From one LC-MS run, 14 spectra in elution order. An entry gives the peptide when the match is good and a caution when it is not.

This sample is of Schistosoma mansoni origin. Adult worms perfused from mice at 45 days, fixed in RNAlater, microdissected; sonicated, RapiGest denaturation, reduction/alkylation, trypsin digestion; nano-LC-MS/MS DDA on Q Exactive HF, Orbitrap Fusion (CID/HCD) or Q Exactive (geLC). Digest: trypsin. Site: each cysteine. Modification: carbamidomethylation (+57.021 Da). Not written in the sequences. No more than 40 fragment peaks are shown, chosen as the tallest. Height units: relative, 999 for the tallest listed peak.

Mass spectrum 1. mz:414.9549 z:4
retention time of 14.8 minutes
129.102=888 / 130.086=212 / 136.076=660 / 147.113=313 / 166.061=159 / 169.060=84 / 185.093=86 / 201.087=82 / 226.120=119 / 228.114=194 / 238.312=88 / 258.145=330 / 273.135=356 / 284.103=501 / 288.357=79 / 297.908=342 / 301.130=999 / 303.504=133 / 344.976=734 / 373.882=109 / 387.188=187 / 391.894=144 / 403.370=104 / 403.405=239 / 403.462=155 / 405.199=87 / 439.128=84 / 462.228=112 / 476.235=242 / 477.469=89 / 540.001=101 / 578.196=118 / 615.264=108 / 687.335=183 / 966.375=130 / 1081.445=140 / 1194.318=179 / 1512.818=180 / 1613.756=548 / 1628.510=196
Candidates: {"YHPDKNKSPNAEEK": "90%"}
What each peak is: y1-H2O (129.102), y1-NH3 (130.086), immonium Y (136.076), y1 (147.113), y2-H2O (258.145), a2 (273.135), b2 (301.130), y3-H2O (387.188), y3 (405.199), y4 (476.235), y6 (687.335)

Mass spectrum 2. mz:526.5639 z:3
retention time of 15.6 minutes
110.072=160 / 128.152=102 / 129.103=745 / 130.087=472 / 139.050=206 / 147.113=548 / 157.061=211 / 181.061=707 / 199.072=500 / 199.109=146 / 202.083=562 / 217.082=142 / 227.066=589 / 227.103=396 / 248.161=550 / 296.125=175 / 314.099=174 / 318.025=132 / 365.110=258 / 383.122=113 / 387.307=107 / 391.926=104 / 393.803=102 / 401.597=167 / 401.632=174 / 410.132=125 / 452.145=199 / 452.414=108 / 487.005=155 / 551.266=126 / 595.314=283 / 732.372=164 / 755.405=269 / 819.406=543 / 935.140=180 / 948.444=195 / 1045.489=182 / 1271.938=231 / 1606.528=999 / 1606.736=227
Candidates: {"EDSNSPESHM(+15.99)TVTK": "99%"}
What each peak is: immonium H (110.072), y1-H2O (129.103), y1-NH3 (130.087), y1 (147.113), a2 (217.082), b2-H2O (227.066), y2 (248.161), b3-H2O (314.099), y5 (595.314), y6 (732.372), y7-CH4SO (755.405), y7 (819.406), y8 (948.444), y9 (1045.489)

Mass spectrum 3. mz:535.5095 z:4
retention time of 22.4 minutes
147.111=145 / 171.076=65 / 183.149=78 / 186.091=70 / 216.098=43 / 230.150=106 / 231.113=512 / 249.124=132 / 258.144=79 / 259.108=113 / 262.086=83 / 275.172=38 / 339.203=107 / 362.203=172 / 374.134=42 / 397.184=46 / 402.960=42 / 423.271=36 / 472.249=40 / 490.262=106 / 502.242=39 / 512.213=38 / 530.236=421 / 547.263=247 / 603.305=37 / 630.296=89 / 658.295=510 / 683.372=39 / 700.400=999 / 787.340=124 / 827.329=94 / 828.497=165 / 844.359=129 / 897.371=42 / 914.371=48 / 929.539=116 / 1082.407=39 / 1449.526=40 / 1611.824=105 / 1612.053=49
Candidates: {"EFDRQEGSTCTKPIQSQK": "90%"}
What each peak is: y1 (147.111), int QS (216.098), int TK (230.150), a2 (249.124), y2-NH3 (258.144), b2-H2O (259.108), int TC (262.086), y2 (275.172), int PIQ (339.203), y3 (362.203), b3-H2O (374.134), y4-H2O (472.249), y4 (490.262), b4-H2O (530.236), int FDRQ (547.263), b5-H2O (658.295), y6-NH3 (683.372), y6 (700.400), b6-H2O (787.340), y7 (828.497), b7-H2O (844.359), y8 (929.539)

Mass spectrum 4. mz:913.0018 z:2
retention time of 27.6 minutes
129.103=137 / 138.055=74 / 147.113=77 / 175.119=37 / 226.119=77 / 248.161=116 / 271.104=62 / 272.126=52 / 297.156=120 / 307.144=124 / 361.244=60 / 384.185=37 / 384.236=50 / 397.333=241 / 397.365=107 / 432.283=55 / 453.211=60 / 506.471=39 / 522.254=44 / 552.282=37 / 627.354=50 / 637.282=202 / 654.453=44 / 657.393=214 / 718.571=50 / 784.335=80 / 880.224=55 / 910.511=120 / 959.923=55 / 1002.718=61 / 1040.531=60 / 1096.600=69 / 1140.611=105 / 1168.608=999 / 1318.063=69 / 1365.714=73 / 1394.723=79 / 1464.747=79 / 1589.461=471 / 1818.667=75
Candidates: {"INRPIQGSSSQPQALTK": "99%"}
What each peak is: y1-H2O (129.103), y1 (147.113), y2 (248.161), int PQA (297.156), y3 (361.244), b3 (384.236), y4 (432.283), y11++ (552.282), y6 (657.393), a11 (1140.611), b11 (1168.608), b14 (1464.747)

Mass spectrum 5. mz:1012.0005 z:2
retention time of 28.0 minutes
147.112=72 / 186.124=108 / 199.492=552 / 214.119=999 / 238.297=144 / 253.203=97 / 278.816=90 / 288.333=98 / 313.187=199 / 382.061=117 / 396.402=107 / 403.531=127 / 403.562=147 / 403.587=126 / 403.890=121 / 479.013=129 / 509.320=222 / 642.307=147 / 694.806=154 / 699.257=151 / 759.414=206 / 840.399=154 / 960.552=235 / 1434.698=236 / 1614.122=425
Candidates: {"VNVYNSDNASTVYSPHKK": "90%"}
What each peak is: y1 (147.112), a2 (186.124), b2 (214.119), b3 (313.187), y4 (509.320), y6 (759.414)

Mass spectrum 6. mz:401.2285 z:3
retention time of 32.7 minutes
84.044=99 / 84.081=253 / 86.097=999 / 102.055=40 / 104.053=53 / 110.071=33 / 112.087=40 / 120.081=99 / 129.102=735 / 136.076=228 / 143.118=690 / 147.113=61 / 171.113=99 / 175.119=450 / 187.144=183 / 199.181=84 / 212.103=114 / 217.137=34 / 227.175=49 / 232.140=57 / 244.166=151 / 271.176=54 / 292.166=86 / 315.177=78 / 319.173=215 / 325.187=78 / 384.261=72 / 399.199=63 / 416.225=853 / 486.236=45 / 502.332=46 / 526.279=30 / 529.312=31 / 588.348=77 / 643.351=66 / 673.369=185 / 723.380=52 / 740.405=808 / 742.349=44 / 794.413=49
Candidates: {"GLYKPNLPSGR": "99%"}
What each peak is: immonium K-NH3 (84.081), immonium L/I (86.097), immonium R-NH3 (112.087), immonium Y (136.076), a2 (143.118), b2 (171.113), y1 (175.119), int PN (212.103), y2 (232.140), int YK (292.166), y3 (319.173), int PNL (325.187), y4-NH3 (399.199), y4 (416.225), y5 (529.312), y6 (643.351), b6 (673.369), y7-NH3 (723.380), y7 (740.405)

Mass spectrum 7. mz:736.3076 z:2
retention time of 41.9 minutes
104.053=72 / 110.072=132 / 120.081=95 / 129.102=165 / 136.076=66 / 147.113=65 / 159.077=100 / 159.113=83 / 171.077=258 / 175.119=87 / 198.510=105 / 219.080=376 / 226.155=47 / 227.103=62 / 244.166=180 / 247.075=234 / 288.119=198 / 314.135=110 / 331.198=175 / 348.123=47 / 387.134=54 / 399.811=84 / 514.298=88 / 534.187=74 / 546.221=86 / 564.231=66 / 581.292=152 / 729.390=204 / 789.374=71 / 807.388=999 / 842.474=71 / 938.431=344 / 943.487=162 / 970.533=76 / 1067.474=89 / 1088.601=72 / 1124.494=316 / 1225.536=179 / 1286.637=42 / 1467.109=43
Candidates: {"DMTGEMPESYSPK": "99%"}
What each peak is: immonium M (104.053), y1-H2O (129.102), immonium Y (136.076), y1 (147.113), int TG (159.077), a2 (219.080), y2-H2O (226.155), int PE (227.103), y2 (244.166), b2 (247.075), int TGE (288.119), int PES (314.135), y3 (331.198), b3 (348.123), b4-H2O (387.134), b5 (534.187), int PESYS (564.231), y5 (581.292), y7-H2O (789.374), y7 (807.388), y8 (938.431), y9 (1067.474), y10 (1124.494), y11 (1225.536)

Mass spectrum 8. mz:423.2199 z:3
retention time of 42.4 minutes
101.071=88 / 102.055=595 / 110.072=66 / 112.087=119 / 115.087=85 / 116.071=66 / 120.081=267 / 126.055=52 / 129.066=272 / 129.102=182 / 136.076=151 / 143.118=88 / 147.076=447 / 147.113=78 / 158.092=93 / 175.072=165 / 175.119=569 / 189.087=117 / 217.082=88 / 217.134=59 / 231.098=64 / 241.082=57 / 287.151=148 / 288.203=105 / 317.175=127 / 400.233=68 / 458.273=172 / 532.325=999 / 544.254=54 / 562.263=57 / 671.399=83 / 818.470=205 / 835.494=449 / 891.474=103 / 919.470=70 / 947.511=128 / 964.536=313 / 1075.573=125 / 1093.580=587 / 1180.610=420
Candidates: {"SSEEFRPFLR": "99%"}
What each peak is: immonium E (102.055), immonium R-NH3 (112.087), immonium F (120.081), a2 (147.076), y1-NH3 (158.092), b2 (175.072), y1 (175.119), int SE-CO (189.087), int SE (217.082), y2 (288.203), y4 (532.325), int EEFR (562.263), y5-NH3 (671.399), y6-NH3 (818.470), y6 (835.494), y7-NH3 (947.511), y7 (964.536), y8-H2O (1075.573), y8 (1093.580), y9 (1180.610)

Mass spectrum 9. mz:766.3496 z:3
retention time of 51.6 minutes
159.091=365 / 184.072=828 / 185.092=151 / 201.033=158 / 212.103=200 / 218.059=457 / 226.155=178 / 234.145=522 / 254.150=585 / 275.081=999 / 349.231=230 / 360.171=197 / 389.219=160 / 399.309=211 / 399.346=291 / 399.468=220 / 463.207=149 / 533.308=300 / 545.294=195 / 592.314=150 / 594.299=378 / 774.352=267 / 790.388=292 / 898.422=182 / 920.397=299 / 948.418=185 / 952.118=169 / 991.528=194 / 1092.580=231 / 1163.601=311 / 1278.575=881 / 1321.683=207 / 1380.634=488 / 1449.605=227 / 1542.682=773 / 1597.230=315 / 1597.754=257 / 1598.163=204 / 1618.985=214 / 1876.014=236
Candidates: {"GCGLNPGVYTSTSSHMDWISK": "90%"}
What each peak is: immonium W (159.091), b2 (218.059), y2 (234.145), int PGV (254.150), b3 (275.081), y4 (533.308), y16++ (898.422), y11 (1278.575), y13 (1542.682)

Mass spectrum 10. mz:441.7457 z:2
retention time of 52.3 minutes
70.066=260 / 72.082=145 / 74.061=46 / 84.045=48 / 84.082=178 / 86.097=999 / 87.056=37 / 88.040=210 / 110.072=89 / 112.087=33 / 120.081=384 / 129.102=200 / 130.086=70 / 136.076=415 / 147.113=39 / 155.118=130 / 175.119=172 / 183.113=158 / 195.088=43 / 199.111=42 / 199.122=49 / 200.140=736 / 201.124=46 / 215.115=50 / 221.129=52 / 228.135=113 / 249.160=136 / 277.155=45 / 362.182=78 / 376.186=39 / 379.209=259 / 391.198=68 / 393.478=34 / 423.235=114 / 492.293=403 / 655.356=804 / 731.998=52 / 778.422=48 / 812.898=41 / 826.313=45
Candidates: {"NLYLFGR": "95%"}
What each peak is: immonium L/I (86.097), a1 (87.056), immonium R-NH3 (112.087), immonium F (120.081), immonium Y (136.076), y1 (175.119), a2 (200.140), y2-NH3 (215.115), b2 (228.135), int LY-CO (249.160), int LY (277.155), y3-NH3 (362.182), y3 (379.209), b3 (391.198), y4 (492.293), y5 (655.356)

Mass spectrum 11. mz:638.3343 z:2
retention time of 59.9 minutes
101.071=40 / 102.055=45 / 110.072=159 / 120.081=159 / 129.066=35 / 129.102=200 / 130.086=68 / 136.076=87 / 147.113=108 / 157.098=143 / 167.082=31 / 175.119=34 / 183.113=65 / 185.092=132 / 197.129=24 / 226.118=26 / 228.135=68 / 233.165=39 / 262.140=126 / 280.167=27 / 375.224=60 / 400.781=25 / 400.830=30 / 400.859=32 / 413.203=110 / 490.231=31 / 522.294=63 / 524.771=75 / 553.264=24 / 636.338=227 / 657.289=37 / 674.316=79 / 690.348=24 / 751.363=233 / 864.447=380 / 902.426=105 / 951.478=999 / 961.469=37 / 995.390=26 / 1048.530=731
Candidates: {"AGVPSLDNFLDK": "99%"}
What each peak is: a2 (101.071), immonium F (120.081), b2 (129.066), y1-H2O (129.102), y1-NH3 (130.086), y1 (147.113), int GV (157.098), int PS-H2O (167.082), int PS (185.092), int VP (197.129), b3 (228.135), y2 (262.140), y3 (375.224), int PSLD (413.203), int LDNF (490.231), y4 (522.294), y9++ (524.771), y5 (636.338), int PSLDNF (674.316), y6 (751.363), y7 (864.447), y8 (951.478), y9 (1048.530)

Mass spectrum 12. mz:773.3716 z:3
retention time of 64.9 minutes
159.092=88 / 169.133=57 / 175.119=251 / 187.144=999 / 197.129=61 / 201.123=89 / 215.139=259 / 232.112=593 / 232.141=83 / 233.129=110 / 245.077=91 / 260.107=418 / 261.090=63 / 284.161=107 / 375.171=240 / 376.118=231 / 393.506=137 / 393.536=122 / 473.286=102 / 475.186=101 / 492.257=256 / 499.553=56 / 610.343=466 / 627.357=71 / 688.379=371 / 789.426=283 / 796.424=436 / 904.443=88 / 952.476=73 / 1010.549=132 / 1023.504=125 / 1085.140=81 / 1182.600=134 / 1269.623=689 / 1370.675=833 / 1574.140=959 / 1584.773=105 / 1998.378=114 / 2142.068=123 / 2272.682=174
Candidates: {"TICVMEDVTSGDTLWHQLGR": "99%"}
What each peak is: immonium W (159.092), y1 (175.119), a2 (187.144), b2-H2O (197.129), int VT (201.123), b2 (215.139), int CV-CO (232.112), y2 (232.141), int ED (245.077), int CV (260.107), int ME (261.090), b3 (375.171), int MED (376.118), y4 (473.286), int VMED (475.186), y5 (610.343), y6 (796.424), y8 (1010.549), y10 (1182.600), y11 (1269.623), y12 (1370.675), y14 (1584.773)

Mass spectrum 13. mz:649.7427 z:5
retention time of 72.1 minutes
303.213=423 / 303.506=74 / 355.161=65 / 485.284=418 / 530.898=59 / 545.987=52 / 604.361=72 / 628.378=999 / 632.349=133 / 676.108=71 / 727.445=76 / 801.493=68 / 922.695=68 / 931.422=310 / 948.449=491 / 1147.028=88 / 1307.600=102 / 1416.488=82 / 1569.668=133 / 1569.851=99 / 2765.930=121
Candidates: {"RITNFNSDLADSVVYAHLMEQIVPIDKR": "60%"}
What each peak is: y2 (303.213), b4 (485.284), y5 (628.378), b5 (632.349), y6 (727.445), b8-NH3 (931.422), b8 (948.449)

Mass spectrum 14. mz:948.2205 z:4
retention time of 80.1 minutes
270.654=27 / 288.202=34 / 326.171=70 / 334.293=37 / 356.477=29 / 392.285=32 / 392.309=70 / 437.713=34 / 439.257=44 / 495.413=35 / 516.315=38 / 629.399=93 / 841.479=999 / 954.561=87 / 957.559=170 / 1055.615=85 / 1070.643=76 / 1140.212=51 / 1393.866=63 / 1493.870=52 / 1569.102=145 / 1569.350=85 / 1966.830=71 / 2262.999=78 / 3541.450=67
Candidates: {"SKDKDSEQSPEVYEPDVDFTPVLETLPDLVELR": "60%"}
What each peak is: y2 (288.202), int PEV (326.171), int PVLE (439.257), y4 (516.315), y5 (629.399), y7 (841.479), y8 (954.561), y9 (1055.615), y13 (1493.870)